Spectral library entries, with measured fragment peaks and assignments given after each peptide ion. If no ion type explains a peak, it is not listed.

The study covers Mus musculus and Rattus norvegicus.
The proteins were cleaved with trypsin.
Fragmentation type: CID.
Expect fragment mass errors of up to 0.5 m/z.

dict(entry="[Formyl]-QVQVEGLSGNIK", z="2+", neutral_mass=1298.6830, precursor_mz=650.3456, data=[
    (256.02, 17, "b2"),
    (357.20, 15, "y3-NH3"),
    (374.23, 11, "y3"),
    (384.11, 26, "b3"),
    (431.24, 70, "y4"),
    (483.20, 58, "b4"),
    (518.28, 100, "y5"),
    (522.81, 17, "y10++"),
    (612.13, 40, "b5"),
    (669.40, 35, "b6"),
    (688.37, 82, "y7"),
    (782.42, 71, "b7"),
    (817.40, 91, "y8"),
    (869.41, 56, "b8"),
    (908.47, 10, "b9-H2O"),
    (916.49, 38, "y9"),
    (1040.53, 9, "b10"),
    (1044.58, 21, "y10"),
    (1153.60, 20, "b11")
])
How sure: high